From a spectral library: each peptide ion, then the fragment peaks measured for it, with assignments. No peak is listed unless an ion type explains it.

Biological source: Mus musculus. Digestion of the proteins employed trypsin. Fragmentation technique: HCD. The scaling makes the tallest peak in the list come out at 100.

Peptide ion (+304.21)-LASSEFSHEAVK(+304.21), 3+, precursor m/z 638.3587
621.426 : 100 <y3+>
646.826 : 91 <b9++>
451.320 : 76 <y1+>
1026.543 : 73 <b7+>
750.468 : 65 <y4+>
682.345 : 60 <b10++>
792.442 : 57 <b5+>
550.389 : 53 <y2+>
939.511 : 38 <b6+>
120.081 : 33 <imm(F)>
582.305 : 30 <b8++>
1008.533 : 28 <b7-H2O+>
444.268 : 27 <y5++>
573.299 : 23 <b8-H2O++>
731.879 : 21 <b11++>
632.356 : 14 <parent-H2O+++>
418.299 : 14 <b1+>
887.527 : 12 <y5+>
576.368 : 11 <b3+>
267.109 : 11 <internal HE>
732.457 : 11 <y4-H2O+>
663.400 : 10 <b4+>
489.335 : 10 <b2+>
305.215 : 9 <tag ion>
225.098 : 9 <internal SH>
974.559 : 8 <y6+>
998.548 : 7 <a7+>
487.784 : 7 <y6++>
197.103 : 7 <internal SH-CO>
911.516 : 7 <a6+>
561.317 : 6 <y7++>
354.141 : 5 <internal SHE>
645.389 : 5 <b4-H2O+>
748.388 : 5 <y11++>
548.373 : 5 <a3+>
ID confidence: near certain, 99%

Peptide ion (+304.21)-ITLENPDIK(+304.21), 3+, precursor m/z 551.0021
451.320 : 100 <y1+>
761.473 : 67 <b4+>
875.516 : 62 <b5+>
564.404 : 51 <y2+>
213.087 : 48 <internal PD>
388.746 : 40 <y4++>
632.431 : 37 <b3+>
776.484 : 35 <y4+>
679.431 : 34 <y3+>
519.347 : 32 <b2+>
418.299 : 22 <b1+>
1087.596 : 12 <b7+>
501.336 : 10 <b2-H2O+>
185.092 : 9 <internal PD-CO>
379.741 : 8 <y4-H2O++>
226.082 : 8 <internal EN-H2O>
614.420 : 7 <b3-H2O+>
858.490 : 7 <b5-NH3+>
847.522 : 7 <a5+>
733.479 : 7 <a4+>
305.214 : 6 <tag ion>
758.474 : 6 <y4-H2O+>
326.171 : 5 <internal PDI>
661.420 : 5 <y3-H2O+>
390.304 : 4 <a1+>
604.435 : 4 <a3+>
212.103 : 4 <internal NP>
1070.569 : 3 <b7-NH3+>
244.093 : 3 <internal EN>
327.130 : 3 <internal NPD>
545.328 : 3 <parent-NH3+++>
243.134 : 3 <internal LE>
215.139 : 2 <internal TL>
ID confidence: near certain, 99%

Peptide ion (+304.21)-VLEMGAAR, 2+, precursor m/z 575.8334
175.119 : 100 <y1+>
505.256 : 75 <y5+>
646.410 : 70 <b3+>
747.382 : 56 <y7+>
404.283 : 50 <b1+>
905.509 : 49 <b6+>
834.473 : 44 <b5+>
229.130 : 31 <y2-NH3+>
158.093 : 28 <y1-NH3+>
976.553 : 25 <b7+>
777.450 : 21 <b4+>
517.367 : 20 <b2+>
376.288 : 17 <a1+>
566.829 : 15 <parent-H2O++>
634.298 : 13 <y6+>
305.214 : 12 <tag ion>
357.188 : 8 <y4-NH3+>
877.515 : 8 <a6+>
488.230 : 7 <y5-NH3+>
374.214 : 7 <y4+>
300.167 : 7 <y3-NH3+>
246.156 : 7 <y2+>
618.416 : 5 <a3+>
157.108 : 5 <y1-H2O+>
ID confidence: near certain, 99%

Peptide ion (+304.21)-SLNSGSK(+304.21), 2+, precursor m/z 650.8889
796.450 : 100 <y5+>
642.377 : 99 <parent-NH3++>
909.532 : 96 <y6+>
682.406 : 91 <y4+>
619.375 : 88 <b3+>
392.247 : 83 <b1+>
595.374 : 82 <y3+>
641.885 : 70 <parent-H2O++>
305.214 : 63 <tag ion>
850.459 : 61 <b6+>
706.407 : 59 <b4+>
451.322 : 55 <y1+>
505.332 : 53 <b2+>
538.354 : 39 <y2+>
763.427 : 33 <b5+>
487.320 : 16 <b2-H2O+>
678.412 : 15 <a4+>
591.380 : 15 <a3+>
822.464 : 14 <a6+>
364.251 : 14 <a1+>
477.337 : 12 <a2+>
779.424 : 12 <y5-NH3+>
ID confidence: near certain, 99%

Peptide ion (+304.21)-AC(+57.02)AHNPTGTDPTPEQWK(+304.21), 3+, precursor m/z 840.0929
991.553 : 100 <y5+>
858.421 : 87 <b5+>
429.714 : 67 <b5++>
1189.654 : 63 <y7+>
665.313 : 63 <b10++>
451.320 : 52 <y1+>
637.399 : 51 <y2+>
744.378 : 47 <b4+>
607.319 : 38 <b3+>
372.693 : 30 <b4++>
496.281 : 28 <y5++>
472.204 : 28 <internal PTGTD>
1329.620 : 28 <b10+>
765.458 : 23 <y3+>
716.384 : 20 <a4+>
536.282 : 18 <b2+>
355.161 : 17 <internal PEQ>
199.108 : 16 <internal PT>
830.426 : 16 <a5+>
755.357 : 15 <b12-H2O++>
227.103 : 14 <internal PE>
656.804 : 14 <b10-NH3++>
528.765 : 12 <b7++>
376.252 : 12 <b1+>
598.794 : 11 <b9-H2O++>
748.431 : 11 <y3-NH3+>
595.331 : 11 <y7++>
1304.681 : 11 <y8+>
894.501 : 10 <y4+>
834.424 : 10 <parent-NH3+++>
1092.600 : 10 <y6+>
1660.851 : 10 <y12+>
764.363 : 10 <b12++>
171.113 : 9 <internal PT-CO>
656.308 : 9 <b10-H2O++>
579.325 : 8 <a3+>
1462.750 : 7 <y10+>
478.241 : 6 <b6++>
519.760 : 6 <b7-H2O++>
252.109 : 5 <internal HN>
557.276 : 5 <b8++>
305.214 : 5 <tag ion>
974.530 : 5 <y5-NH3+>
713.839 : 5 <b11++>
181.097 : 4 <internal PT-H2O>
941.438 : 4 <b15++>
834.089 : 4 <parent-H2O+++>
1405.731 : 4 <y9+>
1196.581 : 4 <b9-H2O+>
ID confidence: near certain, 99%

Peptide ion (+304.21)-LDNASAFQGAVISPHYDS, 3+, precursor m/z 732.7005
120.081 : 100 <imm(F)>
876.475 : 71 <b6+>
618.252 : 45 <y5+>
235.119 : 36 <internal PH>
787.428 : 33 <b5-H2O+>
647.369 : 29 <b3+>
521.200 : 28 <y4+>
805.438 : 28 <b5+>
718.406 : 25 <b4+>
1045.495 : 24 <y10+>
705.284 : 24 <y6+>
858.465 : 22 <b6-H2O+>
1023.544 : 20 <b7+>
818.368 : 17 <y7+>
533.326 : 16 <b2+>
276.135 : 16 <internal FQ>
301.130 : 13 <internal HY>
418.299 : 12 <b1+>
917.437 : 11 <y8+>
1156.529 : 8 <y11-NH3+>
513.210 : 8 <internal PHYD>
848.481 : 7 <a6+>
322.151 : 7 <internal SPH>
186.087 : 7 <internal NA>
600.242 : 7 <y5-H2O+>
333.156 : 6 <internal FQG>
273.135 : 6 <internal HY-CO>
988.473 : 6 <y9+>
416.157 : 6 <internal HYD>
207.124 : 6 <internal PH-CO>
191.118 : 5 <internal AF-CO>
304.141 : 5 <internal SPH-H2O>
257.125 : 5 <internal QGA>
690.412 : 5 <a4+>
398.182 : 4 <internal PHY>
1279.663 : 4 <b10+>
485.215 : 4 <internal SPHY>
777.443 : 4 <a5+>
995.548 : 3 <a7+>
435.235 : 3 <internal ISPH>
687.273 : 3 <y6-H2O+>
1173.555 : 3 <y11+>
219.113 : 3 <internal AF>
ID confidence: near certain, 99%